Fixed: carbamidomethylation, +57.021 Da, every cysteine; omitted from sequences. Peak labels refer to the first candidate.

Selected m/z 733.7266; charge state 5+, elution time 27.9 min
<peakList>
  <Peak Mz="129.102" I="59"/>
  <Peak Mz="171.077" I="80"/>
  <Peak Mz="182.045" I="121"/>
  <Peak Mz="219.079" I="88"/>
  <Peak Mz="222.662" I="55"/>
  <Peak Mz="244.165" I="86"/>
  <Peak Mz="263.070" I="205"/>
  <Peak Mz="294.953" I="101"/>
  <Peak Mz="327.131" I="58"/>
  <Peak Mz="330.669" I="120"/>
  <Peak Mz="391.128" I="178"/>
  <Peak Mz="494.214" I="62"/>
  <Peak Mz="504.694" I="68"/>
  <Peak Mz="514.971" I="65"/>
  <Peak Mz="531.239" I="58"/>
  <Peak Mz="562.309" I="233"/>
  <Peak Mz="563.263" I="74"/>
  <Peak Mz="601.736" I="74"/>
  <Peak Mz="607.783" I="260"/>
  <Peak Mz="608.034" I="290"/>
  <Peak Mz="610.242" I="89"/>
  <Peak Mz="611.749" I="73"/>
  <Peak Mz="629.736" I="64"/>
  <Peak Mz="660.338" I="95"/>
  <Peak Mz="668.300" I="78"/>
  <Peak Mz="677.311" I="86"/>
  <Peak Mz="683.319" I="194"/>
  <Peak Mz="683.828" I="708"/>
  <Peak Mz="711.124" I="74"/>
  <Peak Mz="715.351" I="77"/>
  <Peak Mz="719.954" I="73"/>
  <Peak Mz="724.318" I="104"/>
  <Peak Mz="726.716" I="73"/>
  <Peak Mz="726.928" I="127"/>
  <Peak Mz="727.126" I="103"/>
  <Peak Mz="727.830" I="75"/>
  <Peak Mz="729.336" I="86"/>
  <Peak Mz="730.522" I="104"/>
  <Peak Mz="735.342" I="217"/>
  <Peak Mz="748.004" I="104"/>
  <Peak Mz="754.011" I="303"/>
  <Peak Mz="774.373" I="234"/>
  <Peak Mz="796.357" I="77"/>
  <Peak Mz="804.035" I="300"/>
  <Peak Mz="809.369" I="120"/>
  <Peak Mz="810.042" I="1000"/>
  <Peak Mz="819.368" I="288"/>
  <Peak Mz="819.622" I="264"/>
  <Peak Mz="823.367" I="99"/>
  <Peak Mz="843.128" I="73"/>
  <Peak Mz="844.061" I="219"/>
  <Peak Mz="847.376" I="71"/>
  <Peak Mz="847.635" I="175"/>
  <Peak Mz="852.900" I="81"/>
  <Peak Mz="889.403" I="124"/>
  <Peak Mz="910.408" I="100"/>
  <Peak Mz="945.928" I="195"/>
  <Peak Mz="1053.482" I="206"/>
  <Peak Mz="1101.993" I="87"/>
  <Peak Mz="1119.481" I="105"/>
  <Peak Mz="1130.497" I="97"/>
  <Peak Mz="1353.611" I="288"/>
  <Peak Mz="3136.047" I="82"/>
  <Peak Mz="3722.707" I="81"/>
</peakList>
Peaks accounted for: 660.338 -> y6; 330.669 -> y6^2; 774.373 -> y8; 889.403 -> y9; 1119.481 -> y11; 1353.611 -> y13; 677.311 -> y13^2; 727.830 -> y14^2; 796.357 -> y15^2; 531.239 -> y15^3; 852.900 -> y16^2; 910.408 -> y17^2; 945.928 -> y18^2; 1053.482 -> y20^2; 1101.993 -> y21^2; 1130.497 -> y22^2; 754.011 -> y22^3; 810.042 -> y24^3; 263.070 -> b2; 391.128 -> b3; 668.300 -> y13-H2O^2; 327.131 -> b3-CH4SO; 610.242 -> b11-H2O^2
Proposed peptides:
  DM(+15.99)QPGHHETSTPAGPSQADLHTPHTEDGGPSATER 90%
Modifications: oxidation on M2
Molecular formula: C149H226N48O59S
Calculated mass: 3663.5880 Da
Precursor error: +2.3 ppm
Share of listed intensity explained: 41%
Species: Homo sapiens
Observed mass: 3663.597 Da

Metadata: In terms of species, the sample is from Homo sapiens. enzyme=trypsin. The experiment used HCD for fragmentation.